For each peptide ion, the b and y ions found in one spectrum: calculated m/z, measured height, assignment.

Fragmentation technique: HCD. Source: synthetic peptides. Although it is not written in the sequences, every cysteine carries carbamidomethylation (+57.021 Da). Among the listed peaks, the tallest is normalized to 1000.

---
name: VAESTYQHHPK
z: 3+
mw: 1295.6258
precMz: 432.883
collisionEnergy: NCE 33
moz: [147.113, 171.113, 244.166, 300.155, 381.224, 405.206, 455.730, 499.246, 518.283, 563.767, 599.286, 646.342, 809.405, 910.453, 997.485]
rel_int: [179, 388, 1000, 26, 273, 101, 165, 373, 191, 206, 430, 130, 188, 106, 188]
annotation: ["y1", "b2", "y2", "b3", "y3", "y6++", "y7++", "y8++", "y4", "y9++", "y10++", "y5", "y6", "y7", "y8"]

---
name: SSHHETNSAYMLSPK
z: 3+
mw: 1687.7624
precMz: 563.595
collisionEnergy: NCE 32
moz: [147.113, 225.098, 244.166, 331.198, 340.143, 397.165, 440.681, 444.282, 449.189, 557.731, 575.322, 578.232, 738.385, 793.322, 809.423, 880.354, 896.455, 951.391]
rel_int: [425, 118, 827, 427, 83, 313, 539, 394, 84, 58, 600, 109, 1000, 109, 360, 78, 230, 197]
annotation: ["y1", "b4++", "y2", "y3", "b6++", "b7++", "b8++", "y4", "b4", "b10++", "y5", "b5", "y6", "b7", "y7", "b8", "y8", "b9"]

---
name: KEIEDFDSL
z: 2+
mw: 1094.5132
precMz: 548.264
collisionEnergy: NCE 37
moz: [132.102, 219.134, 258.145, 371.229, 500.271, 615.298, 762.367, 877.394, 964.426]
rel_int: [1000, 806, 185, 314, 192, 610, 238, 339, 73]
annotation: ["y1", "y2", "b2", "b3", "b4", "b5", "b6", "b7", "b8"]

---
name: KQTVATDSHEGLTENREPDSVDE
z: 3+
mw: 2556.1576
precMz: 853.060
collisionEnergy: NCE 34
moz: [148.060, 257.161, 263.087, 358.208, 457.277, 484.743, 528.314, 549.265, 577.775, 629.362, 634.318, 661.268, 744.389, 831.421, 863.879, 907.395, 946.411, 948.956, 968.480, 1015.433, 1050.951, 1060.454, 1098.512, 1100.485, 1151.009, 1189.497, 1290.544, 1403.629, 1460.650]
rel_int: [609, 617, 1000, 287, 221, 416, 100, 370, 531, 61, 103, 332, 333, 393, 188, 108, 147, 100, 124, 100, 199, 472, 148, 146, 295, 251, 443, 79, 379]
annotation: ["y1", "b2", "y2", "b3", "b4", "b9++", "b5", "b10++", "b11++", "b6", "b12++", "y6", "b7", "b8", "y15++", "y16++", "y8", "b17++", "b9", "y18++", "y19++", "y9", "b20++", "y20++", "y21++", "y10", "y11", "y12", "y13"]

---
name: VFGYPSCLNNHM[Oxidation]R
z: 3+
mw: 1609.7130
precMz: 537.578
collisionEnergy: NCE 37
moz: [175.119, 247.144, 304.166, 322.154, 459.213, 480.711, 524.227, 572.753, 573.256, 687.299, 800.383, 960.414, 1047.446, 1144.499]
rel_int: [227, 467, 393, 127, 124, 134, 325, 1000, 340, 268, 152, 186, 302, 172]
annotation: ["y1", "b2", "b3", "y2", "y3", "y7++", "y8++", "y9++", "y4", "y5", "y6", "y7", "y8", "y9"]

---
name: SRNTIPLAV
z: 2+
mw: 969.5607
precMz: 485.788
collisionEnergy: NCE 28
moz: [118.086, 189.123, 230.119, 244.140, 286.661, 302.207, 335.188, 358.183, 391.730, 399.260, 427.248, 459.231, 572.315, 669.368, 782.452, 853.489]
rel_int: [235, 474, 9, 7, 81, 19, 457, 6, 60, 371, 112, 113, 934, 31, 1000, 465]
annotation: ["y1", "y2", "b4++", "b2", "b5++", "y3", "b6++", "b3", "b7++", "y4", "b8++", "b4", "b5", "b6", "b7", "b8"]